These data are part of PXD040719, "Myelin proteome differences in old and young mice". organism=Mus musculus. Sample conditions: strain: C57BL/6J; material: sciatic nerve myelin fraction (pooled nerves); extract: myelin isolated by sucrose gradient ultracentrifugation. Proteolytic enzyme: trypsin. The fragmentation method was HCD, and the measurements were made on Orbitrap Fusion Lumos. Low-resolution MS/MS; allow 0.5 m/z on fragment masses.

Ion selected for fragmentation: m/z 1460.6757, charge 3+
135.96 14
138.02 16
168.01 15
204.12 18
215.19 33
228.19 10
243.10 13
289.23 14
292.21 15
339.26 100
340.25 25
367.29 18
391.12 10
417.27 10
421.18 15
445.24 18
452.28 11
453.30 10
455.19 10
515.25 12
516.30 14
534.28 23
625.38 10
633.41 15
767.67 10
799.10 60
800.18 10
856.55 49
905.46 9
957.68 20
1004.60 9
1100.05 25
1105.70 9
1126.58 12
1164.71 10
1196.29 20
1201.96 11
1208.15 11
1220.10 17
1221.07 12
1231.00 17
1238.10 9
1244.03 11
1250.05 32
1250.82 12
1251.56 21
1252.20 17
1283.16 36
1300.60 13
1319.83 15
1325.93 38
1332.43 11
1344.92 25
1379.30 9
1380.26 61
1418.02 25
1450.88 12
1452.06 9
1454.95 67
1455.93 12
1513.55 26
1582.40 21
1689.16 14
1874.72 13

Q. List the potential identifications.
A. EIYGAVGSQVTLHCSFWSSEWVSDDISFTWRYQPEGGR [99%]

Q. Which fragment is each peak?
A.
Y immonium: 135.96
a2: 215.19
b2: 243.10
y3: 289.23
b4-18: 445.24
y5: 515.25
b5-18: 516.30
b5: 534.28
y10^2 or y6-18: 625.38
b6: 633.41
y13^2: 799.10
y14^2: 856.55
b9: 905.46
y16^2: 957.68
b10: 1004.60
y18^2: 1100.05
b11: 1105.70
y19^2: 1164.71
y30^3: 1201.96
y20^2: 1208.15
y31^3: 1231.00
y32^3: 1250.05
y21^2: 1251.56
y33^3: 1283.16
y35^3: 1325.93
y22^2: 1344.92
y36^3: 1380.26
y23^2 or y37^3: 1418.02
parent-18^3: 1454.95
y25^2: 1513.55
y28^2: 1689.16
y32^2: 1874.72

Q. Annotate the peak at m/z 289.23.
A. mz=289.23; ion=y3; description=the last 3 residues (GGR), charge 1+

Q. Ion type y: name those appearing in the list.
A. y3, y5, y13, y14, y16, y18, y19, y20, y21, y22, y25, y28, y30, y31, y32, y33, y35 and y36.

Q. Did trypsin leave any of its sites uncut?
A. The chain stayed uncut after R31, which makes 1.